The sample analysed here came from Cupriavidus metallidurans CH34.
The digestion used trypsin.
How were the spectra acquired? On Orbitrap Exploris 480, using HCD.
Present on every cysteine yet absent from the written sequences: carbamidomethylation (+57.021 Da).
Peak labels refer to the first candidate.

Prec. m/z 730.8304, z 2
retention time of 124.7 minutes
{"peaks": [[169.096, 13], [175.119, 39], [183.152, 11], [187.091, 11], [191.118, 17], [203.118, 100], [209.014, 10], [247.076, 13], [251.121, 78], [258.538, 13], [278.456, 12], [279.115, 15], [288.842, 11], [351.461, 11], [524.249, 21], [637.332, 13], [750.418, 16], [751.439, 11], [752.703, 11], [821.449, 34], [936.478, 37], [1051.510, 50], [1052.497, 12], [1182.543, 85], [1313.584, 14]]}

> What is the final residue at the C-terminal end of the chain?
R = arginine.

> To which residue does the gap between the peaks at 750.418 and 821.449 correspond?
Measured gap 71.031 versus residue mass 71.037: a match to alanine (A).

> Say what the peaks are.
175.12,y1
524.25,y4
637.33,y5
750.42,y6
821.45,y7
936.48,y8
1051.51,y9
1182.54,y10
1313.58,y11
279.12,b2
251.12,a2
247.08,int(MD)

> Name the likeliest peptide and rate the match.
#1 FMMDDALLYGER, confident

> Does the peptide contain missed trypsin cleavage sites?
None were missed.